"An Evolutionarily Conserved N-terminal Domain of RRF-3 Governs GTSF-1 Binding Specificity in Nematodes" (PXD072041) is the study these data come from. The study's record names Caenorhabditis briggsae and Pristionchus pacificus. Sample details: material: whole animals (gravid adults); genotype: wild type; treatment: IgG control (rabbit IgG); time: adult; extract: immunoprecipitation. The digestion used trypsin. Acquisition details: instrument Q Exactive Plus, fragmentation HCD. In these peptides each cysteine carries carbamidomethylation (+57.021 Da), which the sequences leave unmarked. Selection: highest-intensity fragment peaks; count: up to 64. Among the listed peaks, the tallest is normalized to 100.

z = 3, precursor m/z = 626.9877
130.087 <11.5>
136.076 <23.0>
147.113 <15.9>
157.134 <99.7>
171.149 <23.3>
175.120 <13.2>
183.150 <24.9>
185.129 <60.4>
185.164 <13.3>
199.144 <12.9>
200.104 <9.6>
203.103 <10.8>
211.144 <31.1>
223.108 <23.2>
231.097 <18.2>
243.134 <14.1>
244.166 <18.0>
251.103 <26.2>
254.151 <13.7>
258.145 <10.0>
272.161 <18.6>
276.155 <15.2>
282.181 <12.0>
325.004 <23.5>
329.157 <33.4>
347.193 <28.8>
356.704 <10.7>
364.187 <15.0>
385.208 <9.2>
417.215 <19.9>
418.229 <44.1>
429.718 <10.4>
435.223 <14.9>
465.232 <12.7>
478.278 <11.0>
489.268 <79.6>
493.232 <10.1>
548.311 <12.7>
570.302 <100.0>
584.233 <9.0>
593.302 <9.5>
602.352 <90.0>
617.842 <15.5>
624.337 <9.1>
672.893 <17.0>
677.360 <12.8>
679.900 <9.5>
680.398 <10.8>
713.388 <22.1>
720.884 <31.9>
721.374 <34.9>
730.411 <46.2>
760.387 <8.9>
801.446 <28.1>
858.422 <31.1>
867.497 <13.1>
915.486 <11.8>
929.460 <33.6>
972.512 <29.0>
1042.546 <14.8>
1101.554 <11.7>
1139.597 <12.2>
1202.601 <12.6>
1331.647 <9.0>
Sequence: ALSYLETEGNAQLAAAEK - 99%
Modifications: none; Monoisotopic mass: 1877.9371 Da; Mass error: +2.2 ppm; Matched intensity: 60%; From protein: Lam-2 (WBGene00276112, A0A2A6CR85); Protein's organism: Pristionchus pacificus; Precursor neutral mass: 1877.941 Da; Stretches of unproven order: A1-L2
Assigned peaks: 130.087 y1-NH3; 136.076 imm. Y; 147.113 y1; 157.134 a2; 185.129 b2; 200.104 internal AQ; 203.103 internal ET-CO; 223.108 internal SY-CO; 231.097 internal ET; 243.134 internal LE; 244.166 a3; 251.103 internal SY; 254.151 b3-H2O; 258.145 y2-H2O; 272.161 b3; 276.155 y2; 347.193 y3; 356.704 y7-H2O^2; 364.187 internal LSY; 417.215 b4-H2O; 418.229 y4; 435.223 b4; 489.268 y5; 493.232 internal SYLE; 548.311 b5; 602.352 y6; 713.388 y7-NH3; 730.411 y7; 760.387 b7-H2O; 801.446 y8; 915.486 y9; 972.512 y10; 1101.554 y11; 1202.601 y12; 1331.647 y13